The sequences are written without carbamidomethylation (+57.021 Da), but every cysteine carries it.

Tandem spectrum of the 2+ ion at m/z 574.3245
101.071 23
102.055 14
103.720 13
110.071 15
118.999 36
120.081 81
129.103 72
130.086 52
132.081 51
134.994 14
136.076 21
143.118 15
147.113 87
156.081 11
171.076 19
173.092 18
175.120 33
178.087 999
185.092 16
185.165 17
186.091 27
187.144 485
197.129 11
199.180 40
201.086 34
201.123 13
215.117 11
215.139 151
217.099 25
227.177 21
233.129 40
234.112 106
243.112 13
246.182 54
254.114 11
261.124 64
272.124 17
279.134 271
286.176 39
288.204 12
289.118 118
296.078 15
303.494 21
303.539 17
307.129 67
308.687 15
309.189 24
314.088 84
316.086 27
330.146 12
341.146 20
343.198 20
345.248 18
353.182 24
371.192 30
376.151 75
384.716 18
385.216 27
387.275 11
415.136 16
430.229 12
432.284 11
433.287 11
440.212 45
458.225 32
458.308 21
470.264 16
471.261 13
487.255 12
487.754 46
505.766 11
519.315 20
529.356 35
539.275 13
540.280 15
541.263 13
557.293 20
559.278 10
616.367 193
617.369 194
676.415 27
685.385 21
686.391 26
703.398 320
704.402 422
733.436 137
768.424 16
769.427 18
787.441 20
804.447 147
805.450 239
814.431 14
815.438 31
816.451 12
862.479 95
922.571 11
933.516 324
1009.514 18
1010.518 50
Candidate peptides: {"TIAEGFAAVIR": "90%"}
PTMs: none; Matched intensity: 23%; Protein: Orotate phosphoribosyltransferase (pyrE, A0ABT6TIJ4); Location: 58-68; Stretches of unproven order: T1-I2, F6-A7
Fragment assignments: imm(E) (102.055), imm(F) (120.081), y1+ (175.120), a2+ (187.144), b2-H2O+ (197.129), b2+ (215.139), b3+ (286.176), y2+ (288.204), int. IAEG (371.192), y3+ (387.275), y4+ (458.308), y6+ (676.415), y7+ (733.436), y8+ (862.479), y9+ (933.516)

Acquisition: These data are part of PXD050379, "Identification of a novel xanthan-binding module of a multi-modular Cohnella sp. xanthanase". Taxonomy: Cohnella sp. Experimental condition: strain: 56 VKM B-36720; genome: JAZDQE000000000; material: culture supernatant (secretome); extract: in-gel tryptic digest. Cleavage enzyme: trypsin. Acquired on Q Exactive HF with HCD.